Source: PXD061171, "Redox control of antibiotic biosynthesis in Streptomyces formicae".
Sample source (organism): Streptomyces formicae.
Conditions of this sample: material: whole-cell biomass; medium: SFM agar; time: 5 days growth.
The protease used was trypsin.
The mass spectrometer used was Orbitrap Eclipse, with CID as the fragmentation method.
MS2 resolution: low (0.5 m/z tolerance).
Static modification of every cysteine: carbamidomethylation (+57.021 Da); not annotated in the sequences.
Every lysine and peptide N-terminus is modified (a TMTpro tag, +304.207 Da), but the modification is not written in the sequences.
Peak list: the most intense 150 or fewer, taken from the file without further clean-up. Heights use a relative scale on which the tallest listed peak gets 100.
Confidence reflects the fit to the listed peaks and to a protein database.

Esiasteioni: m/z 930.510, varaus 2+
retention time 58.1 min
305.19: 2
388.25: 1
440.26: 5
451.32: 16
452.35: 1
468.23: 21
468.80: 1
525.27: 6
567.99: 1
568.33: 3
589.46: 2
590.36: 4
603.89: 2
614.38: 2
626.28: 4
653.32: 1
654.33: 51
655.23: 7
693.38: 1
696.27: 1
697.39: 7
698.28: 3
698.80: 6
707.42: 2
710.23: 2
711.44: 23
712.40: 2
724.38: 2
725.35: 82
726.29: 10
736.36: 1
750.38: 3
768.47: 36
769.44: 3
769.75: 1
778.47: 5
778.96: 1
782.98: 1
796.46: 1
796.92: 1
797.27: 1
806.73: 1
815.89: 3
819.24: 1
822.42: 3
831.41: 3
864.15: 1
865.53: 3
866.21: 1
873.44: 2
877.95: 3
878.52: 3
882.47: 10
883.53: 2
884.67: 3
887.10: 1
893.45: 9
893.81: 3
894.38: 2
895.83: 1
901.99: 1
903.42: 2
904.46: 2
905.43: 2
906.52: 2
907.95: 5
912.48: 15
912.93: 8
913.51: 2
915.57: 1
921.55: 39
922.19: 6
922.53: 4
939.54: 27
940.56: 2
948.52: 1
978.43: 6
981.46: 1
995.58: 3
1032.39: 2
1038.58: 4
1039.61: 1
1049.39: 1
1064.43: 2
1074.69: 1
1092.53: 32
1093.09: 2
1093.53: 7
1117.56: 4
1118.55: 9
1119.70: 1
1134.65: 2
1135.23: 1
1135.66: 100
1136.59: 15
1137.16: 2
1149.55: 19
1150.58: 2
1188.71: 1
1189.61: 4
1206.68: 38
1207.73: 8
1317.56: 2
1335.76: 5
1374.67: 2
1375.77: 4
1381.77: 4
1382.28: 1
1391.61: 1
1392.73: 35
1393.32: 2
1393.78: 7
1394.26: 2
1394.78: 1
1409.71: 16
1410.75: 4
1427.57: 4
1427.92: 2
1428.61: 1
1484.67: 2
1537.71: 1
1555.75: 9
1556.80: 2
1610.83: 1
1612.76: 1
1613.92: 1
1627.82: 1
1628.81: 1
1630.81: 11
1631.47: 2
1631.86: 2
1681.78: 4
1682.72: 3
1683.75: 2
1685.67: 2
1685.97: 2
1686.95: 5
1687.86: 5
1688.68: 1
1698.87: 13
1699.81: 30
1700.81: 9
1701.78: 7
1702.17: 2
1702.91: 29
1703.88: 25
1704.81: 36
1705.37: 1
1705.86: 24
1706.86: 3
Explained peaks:
mz,ion
1135.66,y8
725.35,b4
654.33,b3
1206.68,y9
768.47,y4
1392.73,y11
1092.53,b8
939.54,y6
711.44,y3
468.23,b1
1149.55,b9
451.32,y1
1409.71,b11
1136.59,y8+i
726.29,b4+i
882.47,y5
1118.55,y8-NH3
893.45,a6
1207.73,y9+i
697.39,a4
655.23,b3+i
978.43,b7
525.27,b2
1335.76,y10
440.26,a1
1038.58,y7
1375.77,y11-NH3
1189.61,y9-NH3
626.28,a3
1410.75,b11+i
1381.77,a11
568.33,y8(2+)
865.53,y5-NH3
822.42,b5
750.38,y4-H2O
769.44,y4+i
1150.58,b9+i
903.42,b6-H2O
614.38,y2
1374.67,y11-H2O
940.56,y6+i
712.40,y3+i
883.53,y5+i
452.35,y1+i
1119.70,y8-NH3+i
1039.61,y7+i
Best candidate: YGEAPVGNGPYK, 99%
Formula: C73[13C]14H132N16[15N]4O24
Monoisotopic mass: 1859.0074 Da
Source protein: Dipeptide-binding ABC transporter, periplasmic substrate-binding component (KY5_5211, A0A291QEU3)
Protein positions: 207-218
Measured neutral mass: 1859.005 Da